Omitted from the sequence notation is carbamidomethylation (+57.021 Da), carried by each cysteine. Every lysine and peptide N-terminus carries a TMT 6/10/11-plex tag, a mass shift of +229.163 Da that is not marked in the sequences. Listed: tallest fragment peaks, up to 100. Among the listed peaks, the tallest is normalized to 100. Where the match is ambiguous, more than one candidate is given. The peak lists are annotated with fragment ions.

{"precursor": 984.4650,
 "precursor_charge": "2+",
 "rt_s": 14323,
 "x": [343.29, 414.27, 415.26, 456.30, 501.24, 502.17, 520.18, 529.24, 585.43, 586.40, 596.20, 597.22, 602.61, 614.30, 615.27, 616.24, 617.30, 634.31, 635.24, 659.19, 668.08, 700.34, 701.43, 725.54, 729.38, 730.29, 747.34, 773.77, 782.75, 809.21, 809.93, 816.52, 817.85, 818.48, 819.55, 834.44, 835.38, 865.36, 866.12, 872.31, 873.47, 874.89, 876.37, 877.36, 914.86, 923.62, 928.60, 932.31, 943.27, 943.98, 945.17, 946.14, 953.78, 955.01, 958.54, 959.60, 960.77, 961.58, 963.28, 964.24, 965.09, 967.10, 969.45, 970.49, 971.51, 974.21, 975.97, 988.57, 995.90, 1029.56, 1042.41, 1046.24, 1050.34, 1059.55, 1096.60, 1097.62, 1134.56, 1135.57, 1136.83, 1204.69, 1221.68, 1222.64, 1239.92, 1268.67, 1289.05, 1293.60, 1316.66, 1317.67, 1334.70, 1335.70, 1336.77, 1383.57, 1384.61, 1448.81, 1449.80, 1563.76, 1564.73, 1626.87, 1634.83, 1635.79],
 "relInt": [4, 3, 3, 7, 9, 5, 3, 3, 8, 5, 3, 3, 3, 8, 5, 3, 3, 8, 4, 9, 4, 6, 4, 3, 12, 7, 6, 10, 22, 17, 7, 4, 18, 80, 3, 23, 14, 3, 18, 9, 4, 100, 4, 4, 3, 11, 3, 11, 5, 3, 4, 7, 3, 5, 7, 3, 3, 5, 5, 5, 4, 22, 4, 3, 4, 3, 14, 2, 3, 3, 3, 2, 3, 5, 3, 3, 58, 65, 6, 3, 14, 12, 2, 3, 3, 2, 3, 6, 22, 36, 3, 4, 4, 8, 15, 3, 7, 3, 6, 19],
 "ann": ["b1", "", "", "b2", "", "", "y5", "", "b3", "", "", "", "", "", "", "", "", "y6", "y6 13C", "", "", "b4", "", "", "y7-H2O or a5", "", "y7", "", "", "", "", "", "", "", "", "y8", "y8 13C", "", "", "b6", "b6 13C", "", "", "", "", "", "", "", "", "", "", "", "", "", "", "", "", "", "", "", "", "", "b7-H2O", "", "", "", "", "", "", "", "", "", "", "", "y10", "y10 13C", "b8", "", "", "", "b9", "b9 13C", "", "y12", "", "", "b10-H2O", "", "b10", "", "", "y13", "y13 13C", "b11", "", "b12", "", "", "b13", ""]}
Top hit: LLEDGDDFSLNDALDS
P(correct): 99%
Modifications: only the fixed ones; Monoisotopic mass: 1966.9210 Da; Precursor mass error: -2.8 ppm; Bonds covered: 11 of 15; Species: Rattus norvegicus; Precursor neutral mass: 1966.915 Da; Specificity: one end was not made by the enzyme

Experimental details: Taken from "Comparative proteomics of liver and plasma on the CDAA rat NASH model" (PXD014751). This sample is of Rattus norvegicus origin. Sample details: strain: Han Wistar (RjHan:WI); time: 12 weeks on diet; diet: CDAA and CSAA animals mixed in one TMT plex. Enzymatic digestion was performed using trypsin. How were the spectra acquired? On Orbitrap Fusion Lumos, using CID. Fragment tolerance: 0.5 m/z.